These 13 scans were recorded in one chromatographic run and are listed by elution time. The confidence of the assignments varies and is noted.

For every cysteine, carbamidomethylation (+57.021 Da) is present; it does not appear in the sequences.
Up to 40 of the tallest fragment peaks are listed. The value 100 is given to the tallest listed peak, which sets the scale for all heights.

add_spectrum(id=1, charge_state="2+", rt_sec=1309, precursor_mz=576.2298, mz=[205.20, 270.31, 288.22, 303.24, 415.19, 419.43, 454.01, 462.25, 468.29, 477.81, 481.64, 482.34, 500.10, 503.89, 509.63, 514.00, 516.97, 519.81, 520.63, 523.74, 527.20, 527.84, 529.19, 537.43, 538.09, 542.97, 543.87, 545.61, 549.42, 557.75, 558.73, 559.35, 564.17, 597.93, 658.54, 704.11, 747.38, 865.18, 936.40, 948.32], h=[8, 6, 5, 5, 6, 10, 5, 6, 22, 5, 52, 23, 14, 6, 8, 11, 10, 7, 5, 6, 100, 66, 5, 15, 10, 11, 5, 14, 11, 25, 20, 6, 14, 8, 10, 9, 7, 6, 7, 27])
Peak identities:
303.24 y3
537.43 y5
704.11 y6
468.29 y8 2+
288.22 b3
948.32 b8
419.43 y8-H3PO4 2+
523.74 y9-H2O 2+
516.97 b5-H3PO4
527.20 precursor-H3PO4 2+
Putative peptide: SEACS[+79.9663]PHVGK
Reliability: 99%
Lower-ranked matches: none in contention
Precursor error: -2.4 ppm
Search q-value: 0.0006

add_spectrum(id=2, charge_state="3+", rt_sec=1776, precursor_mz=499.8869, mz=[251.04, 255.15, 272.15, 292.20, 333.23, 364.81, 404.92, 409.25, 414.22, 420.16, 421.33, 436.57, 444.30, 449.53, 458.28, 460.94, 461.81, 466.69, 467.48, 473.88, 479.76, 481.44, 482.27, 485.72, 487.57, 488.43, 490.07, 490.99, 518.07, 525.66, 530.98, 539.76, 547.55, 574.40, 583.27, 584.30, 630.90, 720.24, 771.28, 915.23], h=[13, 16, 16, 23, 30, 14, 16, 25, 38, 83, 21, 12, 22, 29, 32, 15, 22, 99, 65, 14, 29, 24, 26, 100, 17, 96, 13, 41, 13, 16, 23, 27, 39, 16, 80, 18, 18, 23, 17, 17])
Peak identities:
409.25 y3
458.28 y7 2+
539.76 y8 2+
333.23 b3
420.16 b4
530.98 y8-H2O 2+
479.76 b8-H2O 2+
583.27 b5 or y9 2+
421.33 b4 M+1
Putative peptide: GCDSYMVYLFDK
Reliability: 65%
Lower-ranked matches: none in contention

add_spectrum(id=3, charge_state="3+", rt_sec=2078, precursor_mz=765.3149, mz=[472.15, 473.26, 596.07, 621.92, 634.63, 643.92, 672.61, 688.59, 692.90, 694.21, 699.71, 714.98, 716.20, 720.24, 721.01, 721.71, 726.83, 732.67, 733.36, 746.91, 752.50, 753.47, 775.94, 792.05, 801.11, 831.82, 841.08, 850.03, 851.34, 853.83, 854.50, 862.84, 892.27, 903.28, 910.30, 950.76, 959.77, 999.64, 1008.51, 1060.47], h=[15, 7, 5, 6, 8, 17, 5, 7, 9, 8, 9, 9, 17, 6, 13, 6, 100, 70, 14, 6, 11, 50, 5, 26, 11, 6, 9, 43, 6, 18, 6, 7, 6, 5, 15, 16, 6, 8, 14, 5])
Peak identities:
472.15 y4
910.30 y8
850.03 y15 2+
950.76 y17 2+
1008.51 y18 2+
721.71 y19 3+
596.07 b5
692.90 b12 2+
1060.47 b19 2+
892.27 y8-H2O
752.50 y14-H3PO4 2+
851.34 y16-H3PO4 2+
643.92 b12-H3PO4 2+
862.84 b16-H3PO4 2+
801.11 y14 2+ or y15-H3PO4 2+
Putative peptide: MFDTTPHSGRSS[+79.9663]PSSS[+79.9663]PSLR
Reliability: 45%
Lower-ranked matches: MFDTTPHSGRS[+79.9663]SPSSS[+79.9663]PSLR 10%; MFDTTPHSGRSS[+79.9663]PS[+79.9663]SSPSLR 10%; MFDTTPHS[+79.9663]GRSSPSSS[+79.9663]PSLR 10%

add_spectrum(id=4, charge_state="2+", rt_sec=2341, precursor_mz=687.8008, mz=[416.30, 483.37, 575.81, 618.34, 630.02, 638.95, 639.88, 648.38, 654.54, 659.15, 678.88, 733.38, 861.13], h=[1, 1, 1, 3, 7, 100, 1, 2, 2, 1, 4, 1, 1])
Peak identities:
416.30 y3
618.34 y5
659.15 b6-H3PO4
638.95 precursor-H3PO4 2+
678.88 precursor-H2O 2+
Putative peptide: [-17.0265]-QLSYS[+79.9663]DSDLKR
Reliability: 70%
Lower-ranked matches: [-17.0265]-QLS[+79.9663]YSDSDLKR 25%

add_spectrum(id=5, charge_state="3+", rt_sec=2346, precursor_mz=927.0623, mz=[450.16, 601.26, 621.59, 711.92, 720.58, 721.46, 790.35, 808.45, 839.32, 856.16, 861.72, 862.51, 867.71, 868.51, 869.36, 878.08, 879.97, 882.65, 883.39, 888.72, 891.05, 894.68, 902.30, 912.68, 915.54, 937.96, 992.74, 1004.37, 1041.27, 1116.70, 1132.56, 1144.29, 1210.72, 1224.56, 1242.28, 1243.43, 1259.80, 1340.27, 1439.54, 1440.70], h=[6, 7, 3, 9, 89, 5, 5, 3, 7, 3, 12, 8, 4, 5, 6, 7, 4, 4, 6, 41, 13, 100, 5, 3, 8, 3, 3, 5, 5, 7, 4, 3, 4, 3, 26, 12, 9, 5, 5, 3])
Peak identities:
601.26 y5
1004.37 y8
1132.56 y9
1439.54 y12
720.58 y12 2+
1116.70 y19 2+
1340.27 b11
888.72 b15 2+
450.16 b4-H3PO4
1242.28 b11-H3PO4
621.59 b11-H3PO4 2+
839.32 b15-H3PO4 2+
1210.72 b21-H3PO4 2+
894.68 precursor-H3PO4 3+
1243.43 b11-H3PO4 M+1
1440.70 y12 M+1
Putative peptide: SRS[+79.9663]HPCT[+79.9663]PVGTPPLQNCEPIESR
Reliability: 20%
Lower-ranked matches: S[+79.9663]RSHPCT[+79.9663]PVGTPPLQNCEPIESR 20%; SRS[+79.9663]HPCTPVGT[+79.9663]PPLQNCEPIESR 20%; SRSHPCT[+79.9663]PVGT[+79.9663]PPLQNCEPIESR 15%

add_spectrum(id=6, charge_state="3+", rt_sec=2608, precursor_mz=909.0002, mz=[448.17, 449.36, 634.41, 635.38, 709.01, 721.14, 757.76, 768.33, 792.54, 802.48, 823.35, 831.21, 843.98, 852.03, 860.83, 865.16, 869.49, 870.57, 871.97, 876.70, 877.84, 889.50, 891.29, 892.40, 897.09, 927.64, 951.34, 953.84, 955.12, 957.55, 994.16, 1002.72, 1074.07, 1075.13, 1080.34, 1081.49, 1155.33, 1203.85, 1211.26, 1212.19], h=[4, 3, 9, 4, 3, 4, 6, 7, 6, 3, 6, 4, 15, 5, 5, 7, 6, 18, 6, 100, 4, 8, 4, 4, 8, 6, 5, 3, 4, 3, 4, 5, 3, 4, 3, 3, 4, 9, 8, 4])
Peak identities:
448.17 y4
634.41 y6
721.14 y7
757.76 y14 2+
823.35 y15 2+
951.34 b8
1080.34 b9
1203.85 b21 2+
860.83 b15-H3PO4 2+
953.84 b17-H3PO4 2+
876.70 precursor-H3PO4 3+
635.38 y6 M+1
Putative peptide: IHDLEDDLEMS[+79.9663]S[+79.9663]DASDASGEEGSR
Reliability: 50%
Lower-ranked matches: IHDLEDDLEMSS[+79.9663]DAS[+79.9663]DASGEEGSR 25%; IHDLEDDLEMS[+79.9663]SDAS[+79.9663]DASGEEGSR 20%

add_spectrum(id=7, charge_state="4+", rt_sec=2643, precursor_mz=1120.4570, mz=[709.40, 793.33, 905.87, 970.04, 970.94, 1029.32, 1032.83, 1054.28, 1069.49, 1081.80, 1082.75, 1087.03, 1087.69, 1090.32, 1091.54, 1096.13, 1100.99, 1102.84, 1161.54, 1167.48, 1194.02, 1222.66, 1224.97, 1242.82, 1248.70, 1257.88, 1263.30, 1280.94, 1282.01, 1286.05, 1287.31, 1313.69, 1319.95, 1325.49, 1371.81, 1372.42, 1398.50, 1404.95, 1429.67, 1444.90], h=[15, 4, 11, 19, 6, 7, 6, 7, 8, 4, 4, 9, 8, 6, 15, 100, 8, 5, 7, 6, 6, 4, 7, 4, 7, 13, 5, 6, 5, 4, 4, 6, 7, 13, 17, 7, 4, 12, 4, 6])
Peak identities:
709.40 y5
970.04 y17 2+
1257.88 b35 3+
1286.05 b24-H3PO4 2+
1404.95 y37 3+ or y38-H3PO4 3+
1096.13 precursor-H3PO4 4+
Putative peptide: APVGTDDEDSGSATWEEREES[+79.9663]PDKPGSPCASCGLDGQWYR
Reliability: 30%
Lower-ranked matches: APVGTDDEDSGS[+79.9663]ATWEEREESPDKPGSPCASCGLDGQWYR 5%; APVGTDDEDS[+79.9663]GSATWEEREESPDKPGSPCASCGLDGQWYR 5%

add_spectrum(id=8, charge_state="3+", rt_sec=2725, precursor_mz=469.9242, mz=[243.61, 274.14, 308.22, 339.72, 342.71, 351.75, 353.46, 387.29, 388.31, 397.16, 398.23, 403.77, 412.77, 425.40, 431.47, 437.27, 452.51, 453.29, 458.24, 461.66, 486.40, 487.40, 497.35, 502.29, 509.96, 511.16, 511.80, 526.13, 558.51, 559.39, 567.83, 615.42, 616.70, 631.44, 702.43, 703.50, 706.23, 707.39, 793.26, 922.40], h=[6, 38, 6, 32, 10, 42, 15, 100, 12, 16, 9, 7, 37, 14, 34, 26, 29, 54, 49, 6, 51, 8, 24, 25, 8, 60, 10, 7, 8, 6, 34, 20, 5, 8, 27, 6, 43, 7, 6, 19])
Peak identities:
274.14 y2
387.29 y3
486.40 y4
243.61 y4 2+
615.42 y5
308.22 y5 2+
702.43 y6
351.75 y6 2+
706.23 b6
353.46 b6 2+
793.26 b7
397.16 b7 2+
922.40 b8
461.66 b8 2+
511.16 b9 2+
567.83 b10 2+
342.71 y6-H2O 2+
631.44 y11-H2O 2+
412.77 b8-H3PO4 2+
502.29 b9-H2O 2+
437.27 precursor-H3PO4 3+
388.31 y3 M+1
487.40 y4 M+1
703.50 y6 M+1
707.39 b6 M+1
Putative peptide: KLSS[+79.9663]PLSEVIVR
Reliability: 70%
Lower-ranked matches: KLS[+79.9663]SPLSEVIVR 25%

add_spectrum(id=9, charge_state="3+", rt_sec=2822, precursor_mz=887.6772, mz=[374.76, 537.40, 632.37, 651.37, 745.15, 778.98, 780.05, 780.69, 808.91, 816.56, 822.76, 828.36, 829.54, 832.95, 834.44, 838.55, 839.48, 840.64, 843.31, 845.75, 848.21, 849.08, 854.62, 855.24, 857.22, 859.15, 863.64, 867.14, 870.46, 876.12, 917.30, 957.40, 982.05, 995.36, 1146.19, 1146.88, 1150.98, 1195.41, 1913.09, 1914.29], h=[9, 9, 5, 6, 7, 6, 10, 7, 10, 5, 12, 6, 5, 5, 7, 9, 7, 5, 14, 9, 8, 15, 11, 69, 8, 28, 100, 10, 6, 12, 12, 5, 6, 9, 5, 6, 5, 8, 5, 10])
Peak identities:
537.40 y5
651.37 y7
374.76 y8 2+
778.98 y14 2+
843.31 y15 2+
834.44 y15-H2O 2+
1150.98 b20-H2O 2+
1146.88 b21-H3PO4 2+
917.30 y16 2+ or y17-H3PO4 2+
855.24 precursor-H3PO4 3+
Putative peptide: [-17.0265]-QRPSYDVFEDS[+79.9663]DDS[+79.9663]EPGGPPAPR
Reliability: 40%
Lower-ranked matches: [-17.0265]-QRPS[+79.9663]YDVFEDS[+79.9663]DDSEPGGPPAPR 25%; [-17.0265]-QRPSY[+79.9663]DVFEDS[+79.9663]DDSEPGGPPAPR 10%; [-17.0265]-QRPS[+79.9663]YDVFEDSDDS[+79.9663]EPGGPPAPR 5%

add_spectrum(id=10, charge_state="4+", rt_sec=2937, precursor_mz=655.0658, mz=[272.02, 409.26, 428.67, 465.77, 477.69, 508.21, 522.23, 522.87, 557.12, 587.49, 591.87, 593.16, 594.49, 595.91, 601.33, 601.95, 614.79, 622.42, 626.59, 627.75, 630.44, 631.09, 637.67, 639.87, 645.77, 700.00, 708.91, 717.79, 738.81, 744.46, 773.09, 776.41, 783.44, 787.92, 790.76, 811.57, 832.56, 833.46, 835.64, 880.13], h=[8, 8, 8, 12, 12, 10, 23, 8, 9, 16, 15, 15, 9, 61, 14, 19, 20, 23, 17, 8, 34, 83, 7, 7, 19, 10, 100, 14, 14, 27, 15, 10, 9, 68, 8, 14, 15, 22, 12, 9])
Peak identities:
272.02 y2
593.16 y5
477.69 y8 2+
708.91 y12 2+
744.46 y13 2+
787.92 y14 2+
595.91 y16 3+
614.79 y17 3+
776.41 b7
833.46 b8
465.77 b9 2+
522.23 b10 2+
601.33 b12 2+
832.56 b16 2+
738.81 y14-H3PO4 2+
835.64 y23 3+ or y15-H2O 2+
630.44 precursor-H3PO4 4+
Putative peptide: LPAHPFLGPLSAPVHEPPS[+79.9663]PGS[+79.9663]PR
Reliability: 90%
Lower-ranked matches: none in contention
Precursor error: +1.9 ppm
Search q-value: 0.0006

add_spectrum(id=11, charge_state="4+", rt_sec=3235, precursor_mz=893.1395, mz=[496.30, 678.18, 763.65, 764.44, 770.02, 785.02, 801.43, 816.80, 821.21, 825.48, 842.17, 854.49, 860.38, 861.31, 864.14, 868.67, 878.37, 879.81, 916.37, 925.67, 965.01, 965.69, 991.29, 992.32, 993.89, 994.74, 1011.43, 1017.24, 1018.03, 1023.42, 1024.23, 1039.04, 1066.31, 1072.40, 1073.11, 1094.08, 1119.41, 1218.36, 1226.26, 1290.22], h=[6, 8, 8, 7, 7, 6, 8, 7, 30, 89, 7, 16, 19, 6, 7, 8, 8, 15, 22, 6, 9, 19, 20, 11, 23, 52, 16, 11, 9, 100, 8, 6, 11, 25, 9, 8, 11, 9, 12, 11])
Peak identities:
678.18 y5
991.29 y8
496.30 y8 2+
1119.41 y9
1218.36 y10
842.17 y15 2+
1023.42 y18 2+
763.65 y20 3+
801.43 y21 3+
916.37 y24 3+
1226.26 b22 2+
1290.22 b23 2+
860.38 b23 3+ or b24-H3PO4 3+
868.67 precursor-H3PO4 4+
992.32 y8 M+1
Putative peptide: S[+79.9663]STFSSFDNDIENHLIGGHNVVQPTDMEENR
Reliability: 25%
Lower-ranked matches: SSTFS[+79.9663]SFDNDIENHLIGGHNVVQPTDMEENR 20%; SS[+79.9663]TFSSFDNDIENHLIGGHNVVQPTDMEENR 15%; SSTFSS[+79.9663]FDNDIENHLIGGHNVVQPTDMEENR 15%

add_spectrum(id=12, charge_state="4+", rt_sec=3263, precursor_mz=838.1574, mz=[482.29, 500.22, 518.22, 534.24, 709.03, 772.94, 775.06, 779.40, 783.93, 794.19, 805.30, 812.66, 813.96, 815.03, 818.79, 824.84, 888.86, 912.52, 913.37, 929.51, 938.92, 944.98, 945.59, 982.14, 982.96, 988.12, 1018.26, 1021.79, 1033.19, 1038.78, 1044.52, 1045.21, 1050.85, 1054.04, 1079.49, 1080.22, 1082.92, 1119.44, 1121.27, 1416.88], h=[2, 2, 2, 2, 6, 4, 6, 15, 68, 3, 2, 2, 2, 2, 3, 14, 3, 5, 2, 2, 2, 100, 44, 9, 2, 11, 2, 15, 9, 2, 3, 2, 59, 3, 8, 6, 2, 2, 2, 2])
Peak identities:
794.19 y6
888.86 y23 3+
1416.88 y25 2+
944.98 y25 3+
988.12 y26 3+
1021.79 y27 3+
518.22 b5
818.79 b16 2+
500.22 b5-H2O
945.59 b19-H3PO4 2+ or b18 2+
982.14 y26-H2O 3+ or y26-NH3 3+
1050.85 b20 2+ or y28 3+
Putative peptide: LSSTEPAGSTESEMTKSS[+79.9663]PLKITLFLEEEK
Reliability: 80%
Lower-ranked matches: LSSTEPAGSTESEMTKS[+79.9663]SPLKITLFLEEEK 5%

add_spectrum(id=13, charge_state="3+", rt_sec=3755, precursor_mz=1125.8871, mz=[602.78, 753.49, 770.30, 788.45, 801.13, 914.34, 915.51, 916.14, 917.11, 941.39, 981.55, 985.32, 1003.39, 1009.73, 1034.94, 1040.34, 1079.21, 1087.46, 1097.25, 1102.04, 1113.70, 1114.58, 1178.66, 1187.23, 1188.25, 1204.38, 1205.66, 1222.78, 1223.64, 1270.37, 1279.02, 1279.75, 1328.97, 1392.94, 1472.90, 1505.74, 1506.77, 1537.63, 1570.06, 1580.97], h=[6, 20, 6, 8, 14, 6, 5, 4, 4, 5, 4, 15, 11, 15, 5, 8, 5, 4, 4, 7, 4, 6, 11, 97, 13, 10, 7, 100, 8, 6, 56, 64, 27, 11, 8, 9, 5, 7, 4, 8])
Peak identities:
1204.38 y10
602.78 y10 2+
1505.74 y12
753.49 y12 2+
1009.73 y18 2+
1187.23 y21 2+
1222.78 y22 2+
1279.02 y23 2+
1392.94 y25 2+
1472.90 y26 2+
1580.97 y28 2+
1003.39 b9
1113.70 y20-H2O 2+
801.13 b7-H2O
914.34 b8-H2O
985.32 b9-H2O
1328.97 y24 2+ or b24 2+
1506.77 y12 M+1
Putative peptide: SQSECQVLAEPEGVVAADWDILMQPPPRPR
Reliability: 90%
Lower-ranked matches: none in contention
Precursor error: +0.2 ppm
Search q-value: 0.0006

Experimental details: organism=Mus musculus. Part of a tissue atlas of mouse protein expression and phosphorylation across nine tissues. These runs hold brain protein expression profiled by GeLC-MS, with 12 gel slices, and testis phosphoproteome profiled by SCX fractionation and IMAC enrichment, with 12 fractions each injected twice. Recorded for this sample: run type: fraction series; material: testis; extract: phosphopeptides, SCX-IMAC enrichment; fraction: 9. Digestion of the proteins employed trypsin. Instrument = LTQ Orbitrap; fragmentation = CID. Low-resolution MS/MS; allow 0.5 m/z on fragment masses.